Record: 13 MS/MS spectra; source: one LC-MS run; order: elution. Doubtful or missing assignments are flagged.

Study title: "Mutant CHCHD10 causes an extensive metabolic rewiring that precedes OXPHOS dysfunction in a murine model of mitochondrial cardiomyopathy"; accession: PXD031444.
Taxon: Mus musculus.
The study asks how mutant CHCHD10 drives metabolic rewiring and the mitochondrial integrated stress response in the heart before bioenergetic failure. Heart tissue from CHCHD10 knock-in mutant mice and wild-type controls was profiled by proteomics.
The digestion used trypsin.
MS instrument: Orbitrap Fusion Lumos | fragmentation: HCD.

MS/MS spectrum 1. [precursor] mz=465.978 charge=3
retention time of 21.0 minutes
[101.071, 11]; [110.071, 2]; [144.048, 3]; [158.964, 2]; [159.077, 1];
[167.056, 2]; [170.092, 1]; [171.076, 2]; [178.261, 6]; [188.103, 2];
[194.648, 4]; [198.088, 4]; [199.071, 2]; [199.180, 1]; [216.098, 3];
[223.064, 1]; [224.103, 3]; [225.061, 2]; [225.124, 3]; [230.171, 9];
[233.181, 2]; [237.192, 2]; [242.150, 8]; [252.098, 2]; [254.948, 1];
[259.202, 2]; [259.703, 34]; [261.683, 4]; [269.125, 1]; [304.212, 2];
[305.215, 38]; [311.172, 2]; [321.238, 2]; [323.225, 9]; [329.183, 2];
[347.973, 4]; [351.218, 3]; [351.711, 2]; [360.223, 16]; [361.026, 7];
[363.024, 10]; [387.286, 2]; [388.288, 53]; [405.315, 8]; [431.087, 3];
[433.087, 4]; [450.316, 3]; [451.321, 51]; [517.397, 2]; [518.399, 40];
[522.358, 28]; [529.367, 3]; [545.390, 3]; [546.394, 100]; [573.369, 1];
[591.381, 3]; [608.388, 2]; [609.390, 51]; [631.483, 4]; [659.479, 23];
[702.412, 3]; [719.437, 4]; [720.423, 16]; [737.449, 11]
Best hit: K[+304.2071]IIQSAK[+304.2071]
Confidence: 70%
Neutral mass: 1394.912 Da
Assignments:
546.39 → b2
451.32 → y1
609.39 → y3
518.40 → a2
305.22 → tag ion
522.36 → y2
659.48 → b3
360.22 → y4-H2O(2+)
720.42 → y4-NH3
737.45 → y4
101.07 → immonium Q
242.15 → internal-IQ
405.32 → a1
198.09 → internal-QS-H2O
631.48 → a3
719.44 → y4-H2O
261.68 → y2(2+)
591.38 → y3-H2O
529.37 → b2-NH3
216.10 → internal-QS
321.24 → b3-H2O(2+)
311.17 → internal-IQS-H2O
329.18 → internal-IQS
188.10 → internal-QS-CO
159.08 → internal-SA

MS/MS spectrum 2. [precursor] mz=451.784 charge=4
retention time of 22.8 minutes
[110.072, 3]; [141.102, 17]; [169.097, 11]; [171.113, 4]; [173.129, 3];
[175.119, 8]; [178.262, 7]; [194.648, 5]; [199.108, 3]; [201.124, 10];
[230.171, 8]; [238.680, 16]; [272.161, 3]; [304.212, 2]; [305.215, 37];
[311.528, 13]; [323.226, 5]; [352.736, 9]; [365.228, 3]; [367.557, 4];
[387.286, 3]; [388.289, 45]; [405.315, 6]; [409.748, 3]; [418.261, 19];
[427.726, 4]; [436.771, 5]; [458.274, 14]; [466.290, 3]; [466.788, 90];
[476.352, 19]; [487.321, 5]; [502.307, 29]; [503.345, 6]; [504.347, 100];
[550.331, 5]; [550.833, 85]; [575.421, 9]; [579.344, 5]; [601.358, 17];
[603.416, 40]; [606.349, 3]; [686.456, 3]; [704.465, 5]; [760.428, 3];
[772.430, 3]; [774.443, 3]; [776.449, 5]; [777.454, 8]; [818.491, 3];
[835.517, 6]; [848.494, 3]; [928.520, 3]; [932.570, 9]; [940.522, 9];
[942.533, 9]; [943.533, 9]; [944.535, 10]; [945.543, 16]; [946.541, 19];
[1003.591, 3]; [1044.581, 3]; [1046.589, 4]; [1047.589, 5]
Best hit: K[+304.2071]AVTPAPPMK[+304.2071]R
Confidence: 98%
Neutral mass: 1803.107 Da; Order not shown by the fragments: K1-A2, P8-M9
Assignments:
504.35 → b2
466.79 → y5(2+)
550.83 → y7(2+)
603.42 → b3
305.22 → tag ion
502.31 → y6(2+)
476.35 → a2
418.26 → y4(2+)
601.36 → y8(2+)
141.10 → internal-PA-CO
458.27 → y5-NH3(2+)
311.53 → y5(3+)
169.10 → internal-PA
201.12 → internal-VT
575.42 → a3
932.57 → y5
352.74 → b4(2+)
175.12 → y1
405.32 → a1
835.52 → y4
704.47 → b4
487.32 → b2-NH3
367.56 → y7(3+)
171.11 → internal-AV
409.75 → y4-NH3(2+)
173.13 → internal-VT-CO
818.49 → y4-NH3
272.16 → internal-AVT
199.11 → internal-TP
686.46 → b4-H2O
304.21 → y2(2+)

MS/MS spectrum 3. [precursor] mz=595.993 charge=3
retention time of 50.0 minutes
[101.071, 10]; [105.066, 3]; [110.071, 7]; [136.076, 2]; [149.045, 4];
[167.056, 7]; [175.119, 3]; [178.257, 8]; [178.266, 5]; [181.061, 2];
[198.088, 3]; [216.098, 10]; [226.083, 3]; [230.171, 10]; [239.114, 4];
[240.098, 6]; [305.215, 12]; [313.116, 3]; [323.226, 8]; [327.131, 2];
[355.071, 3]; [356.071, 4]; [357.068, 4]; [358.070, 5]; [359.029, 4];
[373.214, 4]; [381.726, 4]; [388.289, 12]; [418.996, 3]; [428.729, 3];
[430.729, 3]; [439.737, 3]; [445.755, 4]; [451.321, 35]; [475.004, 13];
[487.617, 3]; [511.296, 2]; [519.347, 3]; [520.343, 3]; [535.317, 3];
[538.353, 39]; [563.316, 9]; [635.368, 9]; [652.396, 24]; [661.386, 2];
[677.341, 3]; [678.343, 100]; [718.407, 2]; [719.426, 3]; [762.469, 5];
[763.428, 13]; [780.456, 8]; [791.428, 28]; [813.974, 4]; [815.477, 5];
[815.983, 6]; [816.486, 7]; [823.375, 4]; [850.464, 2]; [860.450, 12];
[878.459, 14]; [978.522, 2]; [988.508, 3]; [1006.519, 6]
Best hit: [+304.2071]-E[-18.0106]FDISQQNSK[+304.2071]
Confidence: 75%
Lower-ranked matches: [+304.2071]-EFD[-18.0106]ISQQNSK[+304.2071] - 15%
These differ only in where the modification sits.
Neutral mass: 1784.957 Da
Assignments, taking the likeliest candidate:
678.34 → b3
538.35 → y2
451.32 → y1
791.43 → b4
652.40 → y3
878.46 → b5
763.43 → y4-NH3
305.22 → tag ion
860.45 → b5-H2O
101.07 → immonium Q
216.10 → internal-SQ
563.32 → b2
635.37 → y3-NH3
780.46 → y4
1006.52 → b6
381.73 → y4-H2O(2+)
445.76 → y5-H2O(2+)
198.09 → internal-SQ-H2O
988.51 → b6-H2O
520.34 → y2-H2O
535.32 → a2
850.46 → a5
978.52 → y6-NH3

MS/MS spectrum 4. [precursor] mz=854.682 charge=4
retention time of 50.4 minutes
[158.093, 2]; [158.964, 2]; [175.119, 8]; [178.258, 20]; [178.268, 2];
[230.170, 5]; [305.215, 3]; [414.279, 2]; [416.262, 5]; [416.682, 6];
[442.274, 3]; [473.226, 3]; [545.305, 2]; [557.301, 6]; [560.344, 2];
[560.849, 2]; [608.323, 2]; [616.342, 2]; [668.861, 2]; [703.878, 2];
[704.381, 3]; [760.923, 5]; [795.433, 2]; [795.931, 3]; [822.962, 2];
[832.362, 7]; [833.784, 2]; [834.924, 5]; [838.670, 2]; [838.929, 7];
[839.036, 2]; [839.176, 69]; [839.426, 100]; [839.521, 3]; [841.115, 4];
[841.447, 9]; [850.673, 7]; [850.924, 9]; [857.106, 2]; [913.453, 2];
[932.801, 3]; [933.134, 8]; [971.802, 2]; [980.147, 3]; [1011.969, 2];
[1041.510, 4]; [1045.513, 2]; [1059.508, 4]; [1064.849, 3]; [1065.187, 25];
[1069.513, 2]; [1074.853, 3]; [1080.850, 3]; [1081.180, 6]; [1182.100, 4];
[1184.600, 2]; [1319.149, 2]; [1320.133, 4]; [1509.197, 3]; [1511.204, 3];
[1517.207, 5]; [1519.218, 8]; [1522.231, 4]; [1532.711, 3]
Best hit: [+304.2071]-HDC[+57.0215]DLLREQYEEEQESK[+304.2071]AELQR as its M+2 isotope
Confidence: 90%
Neutral mass: 3414.699 Da (M+2 peak); Order not shown by the fragments: C3-D4, L6-K17, L20-Q21
Assignments:
175.12 → y1
832.36 → b4
416.68 → b4(2+)
557.30 → b2
416.26 → y3
305.22 → tag ion
442.27 → b1
473.23 → b5(2+)
616.34 → y5
414.28 → a1
545.31 → y4
158.09 → y1-NH3

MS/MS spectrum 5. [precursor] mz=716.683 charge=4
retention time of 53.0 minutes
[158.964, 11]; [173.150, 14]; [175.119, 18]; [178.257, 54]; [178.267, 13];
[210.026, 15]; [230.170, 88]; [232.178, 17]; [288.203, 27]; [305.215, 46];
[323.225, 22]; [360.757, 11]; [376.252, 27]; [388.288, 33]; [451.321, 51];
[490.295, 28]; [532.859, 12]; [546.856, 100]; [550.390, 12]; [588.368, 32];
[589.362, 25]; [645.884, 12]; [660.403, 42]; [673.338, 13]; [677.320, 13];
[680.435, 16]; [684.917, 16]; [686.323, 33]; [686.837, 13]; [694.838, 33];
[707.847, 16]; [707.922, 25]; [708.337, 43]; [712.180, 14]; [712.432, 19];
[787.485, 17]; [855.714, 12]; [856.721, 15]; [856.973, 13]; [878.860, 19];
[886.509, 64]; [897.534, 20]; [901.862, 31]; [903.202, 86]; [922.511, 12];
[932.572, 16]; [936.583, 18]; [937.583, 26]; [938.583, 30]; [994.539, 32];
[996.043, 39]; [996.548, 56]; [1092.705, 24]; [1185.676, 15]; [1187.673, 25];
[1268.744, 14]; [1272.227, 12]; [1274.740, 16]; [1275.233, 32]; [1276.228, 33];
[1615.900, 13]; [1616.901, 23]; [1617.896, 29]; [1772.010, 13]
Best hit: unknown
Neutral mass: 2862.703 Da

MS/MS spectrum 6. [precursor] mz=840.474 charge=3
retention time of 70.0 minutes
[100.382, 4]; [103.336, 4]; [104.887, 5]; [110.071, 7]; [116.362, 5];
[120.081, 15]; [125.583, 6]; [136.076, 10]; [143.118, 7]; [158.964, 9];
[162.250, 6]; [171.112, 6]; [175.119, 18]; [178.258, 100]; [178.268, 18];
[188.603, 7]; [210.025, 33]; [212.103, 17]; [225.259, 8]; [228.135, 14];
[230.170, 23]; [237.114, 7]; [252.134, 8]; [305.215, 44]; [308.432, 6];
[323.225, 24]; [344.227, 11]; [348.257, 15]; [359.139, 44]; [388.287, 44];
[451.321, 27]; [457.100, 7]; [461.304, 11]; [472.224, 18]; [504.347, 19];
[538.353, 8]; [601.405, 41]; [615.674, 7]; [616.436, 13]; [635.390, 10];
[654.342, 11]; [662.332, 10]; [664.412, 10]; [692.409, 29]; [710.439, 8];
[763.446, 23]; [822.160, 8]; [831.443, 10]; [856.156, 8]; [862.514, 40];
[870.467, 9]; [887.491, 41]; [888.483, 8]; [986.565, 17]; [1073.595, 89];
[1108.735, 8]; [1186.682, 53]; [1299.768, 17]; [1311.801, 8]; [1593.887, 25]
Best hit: VAGMAK[+304.2071]PNM[+15.9949]IISVNGDLVTIR
Confidence: 95%
Lower-ranked matches: VAGMAK[+304.2071]P[+15.9949]NMIISVNGDLVTIR - 5%
These differ only in where the modification sits.
Neutral mass: 2518.400 Da; Order not shown by the fragments: V1-A2, M4-K6, P7-M9, I11-S12, N14-D16, L17-I20
Assignments, taking the likeliest candidate:
1186.68 → y11
359.14 → internal-PNM[+15.9949]
305.22 → tag ion
601.41 → y5
887.49 → y8
862.51 → b6
692.41 → internal-GMAK[+304.2071]
472.22 → internal-PNM[+15.9949]I
175.12 → y1
1299.77 → y12
986.57 → y9
228.14 → b3
635.39 → internal-MAK[+304.2071]
870.47 → y8-NH3
143.12 → a2
171.11 → b2

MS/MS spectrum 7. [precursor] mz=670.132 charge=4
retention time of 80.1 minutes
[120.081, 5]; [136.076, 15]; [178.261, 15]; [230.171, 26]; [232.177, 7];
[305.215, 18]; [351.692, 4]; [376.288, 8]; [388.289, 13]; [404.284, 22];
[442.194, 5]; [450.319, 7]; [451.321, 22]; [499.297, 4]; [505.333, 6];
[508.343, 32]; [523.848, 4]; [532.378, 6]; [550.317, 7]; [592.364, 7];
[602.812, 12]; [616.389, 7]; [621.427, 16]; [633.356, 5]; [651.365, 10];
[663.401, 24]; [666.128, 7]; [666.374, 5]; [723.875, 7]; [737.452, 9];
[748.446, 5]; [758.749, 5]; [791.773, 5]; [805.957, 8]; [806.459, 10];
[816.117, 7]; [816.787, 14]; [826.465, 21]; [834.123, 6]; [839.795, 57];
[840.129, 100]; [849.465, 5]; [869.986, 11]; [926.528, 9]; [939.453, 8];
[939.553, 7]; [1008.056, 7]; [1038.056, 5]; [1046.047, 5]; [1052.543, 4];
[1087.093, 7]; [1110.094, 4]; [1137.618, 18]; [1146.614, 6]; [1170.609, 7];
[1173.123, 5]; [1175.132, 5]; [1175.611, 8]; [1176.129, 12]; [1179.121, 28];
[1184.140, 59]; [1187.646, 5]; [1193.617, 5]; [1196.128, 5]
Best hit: [+304.2071]-VTSAYLQDIENAYK[+304.2071]K[+304.2071] with a sodium ion in place of a proton (+21.982 Da) (unlocalised)
Confidence: 90%
Neutral mass: 2676.499 Da
Assignments:
663.40 → b4
451.32 → y1
404.28 → b1
826.47 → b5
1137.62 → y14(2+)
305.22 → tag ion
136.08 → immonium Y
869.99 → y9(2+)
806.46 → y8(2+) 13C
737.45 → y7(2+)
926.53 → y10(2+)
376.29 → a1
805.96 → y8(2+)
616.39 → y5(2+)
1008.06 → y11(2+)
592.36 → b3
1087.09 → y13(2+)
939.55 → b6
505.33 → b2
758.75 → y14(3+)
523.85 → y3(2+)

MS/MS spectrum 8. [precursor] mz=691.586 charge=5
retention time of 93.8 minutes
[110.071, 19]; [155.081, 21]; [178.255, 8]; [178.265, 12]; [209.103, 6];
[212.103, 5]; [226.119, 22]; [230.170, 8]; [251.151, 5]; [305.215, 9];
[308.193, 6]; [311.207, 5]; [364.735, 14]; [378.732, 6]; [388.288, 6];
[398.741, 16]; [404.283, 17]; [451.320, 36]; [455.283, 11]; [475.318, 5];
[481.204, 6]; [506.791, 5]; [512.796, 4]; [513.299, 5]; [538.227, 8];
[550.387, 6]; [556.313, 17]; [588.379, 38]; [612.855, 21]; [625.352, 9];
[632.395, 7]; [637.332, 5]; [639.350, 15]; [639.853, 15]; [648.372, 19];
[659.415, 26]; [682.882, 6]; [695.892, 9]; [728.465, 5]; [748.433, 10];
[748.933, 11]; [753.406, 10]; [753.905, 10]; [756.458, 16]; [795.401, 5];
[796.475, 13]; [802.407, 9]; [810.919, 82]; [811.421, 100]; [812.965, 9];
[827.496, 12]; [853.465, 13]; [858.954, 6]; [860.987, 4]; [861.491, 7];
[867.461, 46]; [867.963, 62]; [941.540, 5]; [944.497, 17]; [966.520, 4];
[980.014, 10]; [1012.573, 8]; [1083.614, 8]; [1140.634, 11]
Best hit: [+304.2071]-VAD[-18.0106]ALANAAGHLDDLPGALSALSDLHAHK[+304.2071]
Confidence: 85%
Neutral mass: 3452.894 Da; Order not shown by the fragments: D3-L5, P16-G17, L19-S20
Assignments:
811.42 → b14(2+) 13C
810.92 → b14(2+)
867.96 → b15(2+) 13C
867.46 → b15(2+)
588.38 → y2
451.32 → y1
659.42 → y3
226.12 → internal-PGA
155.08 → internal-PG
612.86 → y8(2+)
110.07 → immonium H
648.37 → y9(2+)
944.50 → b17(2+)
404.28 → b1
556.31 → y7(2+)
756.46 → b5
398.74 → y4(2+)
639.85 → b11(2+) 13C
639.35 → b11(2+)
796.48 → y4
827.50 → b6
1140.63 → b10
455.28 → y5(2+)
748.93 → y11(2+) 13C
980.01 → b18(2+)
748.43 → y11(2+)
753.91 → b13(2+) 13C
753.41 → b13(2+)
802.41 → b14-NH3(2+)
305.22 → tag ion
695.89 → b12(2+)
1012.57 → b8
1083.61 → b9
861.49 → y14(2+) 13C
481.20 → internal-HLDD
858.95 → b15-NH3(2+)
682.88 → y10-H2O(2+)
209.10 → internal-HA
728.47 → a5
941.54 → b7
475.32 → b2
513.30 → y6(2+) 13C
251.15 → internal-HL
860.99 → y14(2+)
512.80 → y6(2+)

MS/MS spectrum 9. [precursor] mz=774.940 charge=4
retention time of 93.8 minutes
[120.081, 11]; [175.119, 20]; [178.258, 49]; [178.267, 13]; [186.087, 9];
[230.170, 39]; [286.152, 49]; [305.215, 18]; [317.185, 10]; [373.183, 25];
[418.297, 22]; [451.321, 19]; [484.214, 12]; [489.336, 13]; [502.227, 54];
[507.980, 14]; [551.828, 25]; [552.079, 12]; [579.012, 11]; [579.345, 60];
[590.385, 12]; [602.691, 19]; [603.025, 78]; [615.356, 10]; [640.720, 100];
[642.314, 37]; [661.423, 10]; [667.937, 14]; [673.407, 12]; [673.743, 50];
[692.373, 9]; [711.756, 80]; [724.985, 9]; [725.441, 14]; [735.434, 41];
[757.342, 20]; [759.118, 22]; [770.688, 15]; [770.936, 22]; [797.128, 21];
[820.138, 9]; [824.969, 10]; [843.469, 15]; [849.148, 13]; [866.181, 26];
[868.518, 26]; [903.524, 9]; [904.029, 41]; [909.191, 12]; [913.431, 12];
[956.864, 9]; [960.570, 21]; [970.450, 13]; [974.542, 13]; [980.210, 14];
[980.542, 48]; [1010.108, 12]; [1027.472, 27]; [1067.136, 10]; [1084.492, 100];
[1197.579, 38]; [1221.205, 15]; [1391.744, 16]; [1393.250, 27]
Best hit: [+304.2071]-LATALQK[+304.2071]LEEAEK[+304.2071]AADES[-18.0106]ER
Confidence: 20%
Lower-ranked matches: [+304.2071]-LATALQK[+304.2071]LEEAEK[+304.2071]AADESE[-18.0106]R - 20%
These differ only in where the modification sits.
Neutral mass: 3095.731 Da
Assignments, taking the likeliest candidate:
502.23 → y4
286.15 → y2-H2O
373.18 → y3
770.94 → precursor-NH3(4+) 13C
418.30 → b1
175.12 → y1
305.22 → tag ion
770.69 → precursor-NH3(4+)
667.94 → b7(2+)
489.34 → b2
590.39 → b3
484.21 → y4-H2O
661.42 → b4

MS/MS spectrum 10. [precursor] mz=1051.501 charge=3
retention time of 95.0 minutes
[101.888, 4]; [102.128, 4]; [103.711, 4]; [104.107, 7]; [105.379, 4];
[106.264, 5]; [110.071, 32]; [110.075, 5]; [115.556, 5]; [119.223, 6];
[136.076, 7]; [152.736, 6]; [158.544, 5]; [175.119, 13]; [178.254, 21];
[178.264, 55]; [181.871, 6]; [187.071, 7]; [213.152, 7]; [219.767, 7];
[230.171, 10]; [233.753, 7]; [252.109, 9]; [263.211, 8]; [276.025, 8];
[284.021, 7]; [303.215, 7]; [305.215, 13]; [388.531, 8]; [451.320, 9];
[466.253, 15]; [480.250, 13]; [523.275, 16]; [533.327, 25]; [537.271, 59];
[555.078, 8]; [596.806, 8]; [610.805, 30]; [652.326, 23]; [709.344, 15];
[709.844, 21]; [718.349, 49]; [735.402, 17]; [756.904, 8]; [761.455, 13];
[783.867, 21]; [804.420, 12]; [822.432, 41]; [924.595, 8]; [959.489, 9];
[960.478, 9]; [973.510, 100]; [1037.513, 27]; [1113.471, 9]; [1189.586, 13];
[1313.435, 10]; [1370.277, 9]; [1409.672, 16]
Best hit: [+304.2071]-LDW[+15.9949]SHNFTNMLGYTDPQFTELM[+15.9949]R
Confidence: 35%
Neutral mass: 3151.481 Da
Assignments:
973.51 → y8-CH4SO
537.27 → b6(2+)
718.35 → b9(2+)
822.43 → b4
110.07 → immonium H
610.81 → b7(2+)
1037.51 → y8
533.33 → b2
652.33 → b8-H2O(2+)
709.84 → b9-NH3(2+)
783.87 → b10(2+)
735.40 → b3
1409.67 → y12-CH4SO
709.34 → b9-H2O(2+)
1189.59 → y10-CH4SO
175.12 → y1
480.25 → b5(2+)
305.22 → tag ion
804.42 → b4-H2O
959.49 → b5
252.11 → internal-HN
136.08 → immonium Y

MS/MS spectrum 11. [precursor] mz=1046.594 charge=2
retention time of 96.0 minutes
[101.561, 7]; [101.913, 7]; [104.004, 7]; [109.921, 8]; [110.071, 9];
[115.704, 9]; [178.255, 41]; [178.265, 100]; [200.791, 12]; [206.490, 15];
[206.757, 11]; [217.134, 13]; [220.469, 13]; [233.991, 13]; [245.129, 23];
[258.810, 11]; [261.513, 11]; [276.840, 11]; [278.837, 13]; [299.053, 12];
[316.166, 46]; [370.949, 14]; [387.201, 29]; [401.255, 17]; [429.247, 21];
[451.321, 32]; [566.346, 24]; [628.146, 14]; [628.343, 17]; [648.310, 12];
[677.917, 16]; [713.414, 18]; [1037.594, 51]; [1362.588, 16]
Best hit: APFALQVNTLPLNFDK[+304.2071]
Confidence: 90%
Neutral mass: 2091.173 Da; Order not shown by the fragments: A1-F3, L5-Q6, V7-L10, P11-N13
Assignments:
1037.59 → y6
316.17 → b3
451.32 → y1
387.20 → b4
566.35 → y2
429.25 → internal-PFAL
713.41 → y3
628.34 → b6

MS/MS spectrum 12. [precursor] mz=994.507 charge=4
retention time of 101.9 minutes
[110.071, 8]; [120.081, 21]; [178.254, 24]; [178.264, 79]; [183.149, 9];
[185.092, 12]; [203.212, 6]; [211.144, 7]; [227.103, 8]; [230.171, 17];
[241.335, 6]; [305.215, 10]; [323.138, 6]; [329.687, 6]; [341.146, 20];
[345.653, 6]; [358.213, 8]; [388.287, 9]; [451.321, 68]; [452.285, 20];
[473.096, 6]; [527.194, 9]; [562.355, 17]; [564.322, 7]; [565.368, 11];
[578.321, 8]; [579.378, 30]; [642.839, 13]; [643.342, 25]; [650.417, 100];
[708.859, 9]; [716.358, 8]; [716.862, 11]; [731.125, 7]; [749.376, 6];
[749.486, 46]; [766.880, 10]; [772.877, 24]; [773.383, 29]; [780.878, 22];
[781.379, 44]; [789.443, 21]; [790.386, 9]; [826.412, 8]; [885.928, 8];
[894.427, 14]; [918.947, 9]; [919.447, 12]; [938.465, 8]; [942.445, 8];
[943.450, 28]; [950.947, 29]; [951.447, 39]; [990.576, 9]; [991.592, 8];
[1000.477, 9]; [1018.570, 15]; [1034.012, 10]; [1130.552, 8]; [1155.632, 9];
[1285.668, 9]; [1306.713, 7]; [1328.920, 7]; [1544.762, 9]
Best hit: [+304.2071]-FILD[-18.0106]GWHEM[+15.9949]EPENPLFQPSPSMNNLVAQK[+304.2071]
Confidence: 25%
Lower-ranked matches: [+304.2071]-FILD[-18.0106]GWHEMEPENPLFQPSPSM[+15.9949]NNLVAQK[+304.2071] - 10%
These differ only in where the modification sits.
Neutral mass: 3973.999 Da
Assignments, taking the likeliest candidate:
650.42 → y3
451.32 → y1
749.49 → y4
951.45 → b13(2+) 13C
579.38 → y2
950.95 → b13(2+)
780.88 → b10(2+)
120.08 → immonium F
341.15 → internal-PEN
452.29 → b1
562.36 → y2-NH3
1018.57 → b6
642.84 → b8(2+)
565.37 → b2
716.86 → b9(2+) 13C
305.22 → tag ion
1155.63 → b7
990.58 → a6
110.07 → immonium H
358.21 → internal-PLF
578.32 → b7(2+)
716.36 → b9(2+)
323.14 → internal-PEN-H2O

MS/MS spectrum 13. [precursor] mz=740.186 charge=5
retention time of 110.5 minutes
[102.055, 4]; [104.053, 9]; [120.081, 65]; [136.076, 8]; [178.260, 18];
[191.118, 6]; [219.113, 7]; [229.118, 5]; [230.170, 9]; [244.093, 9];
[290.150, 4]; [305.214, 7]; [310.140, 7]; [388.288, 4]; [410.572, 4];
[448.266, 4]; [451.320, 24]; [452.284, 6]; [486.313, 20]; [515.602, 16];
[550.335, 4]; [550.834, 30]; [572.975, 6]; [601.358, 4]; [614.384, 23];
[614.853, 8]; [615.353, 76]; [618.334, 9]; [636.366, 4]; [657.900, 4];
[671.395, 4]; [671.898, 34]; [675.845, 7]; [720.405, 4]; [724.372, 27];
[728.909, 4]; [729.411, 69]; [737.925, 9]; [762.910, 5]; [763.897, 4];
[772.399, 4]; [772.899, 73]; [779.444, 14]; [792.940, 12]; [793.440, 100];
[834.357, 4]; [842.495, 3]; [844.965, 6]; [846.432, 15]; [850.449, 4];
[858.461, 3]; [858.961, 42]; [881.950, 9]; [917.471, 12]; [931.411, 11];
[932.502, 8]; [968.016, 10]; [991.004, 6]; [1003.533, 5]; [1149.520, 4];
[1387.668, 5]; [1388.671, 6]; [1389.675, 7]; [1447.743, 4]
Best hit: [+304.2071]-FSK[+304.2071]EEIDQMFAAFPPDVTGNLDYK[+304.2071] plus a sodium ion in place of a proton (+21.982 Da), site not determined
Confidence: 90%
Neutral mass: 3695.894 Da
Assignments:
793.44 → b8(2+)
615.35 → b5(2+)
772.90 → y11(2+)
729.41 → b7(2+)
120.08 → immonium F
858.96 → b9(2+)
671.90 → b6(2+)
550.83 → b4(2+)
724.37 → y10(2+)
451.32 → y1
614.38 → y2
486.31 → b3(2+)
846.43 → y12(2+)
917.47 → y14(2+)
968.02 → b11(2+)
104.05 → immonium M
881.95 → y13(2+)
244.09 → internal-DQ
618.33 → y8(2+)
932.50 → b10(2+)
136.08 → immonium Y
310.14 → internal-PPD
305.21 → tag ion
675.85 → y9(2+)
219.11 → internal-FA
452.28 → b1
991.00 → y15(2+)
191.12 → internal-FA-CO
1003.53 → b12(2+)
229.12 → internal-ID
850.45 → b9-NH3(2+)
1447.74 → y10
720.41 → b7-H2O(2+)
290.15 → internal-FAA
102.06 → immonium E
763.90 → y11-H2O(2+)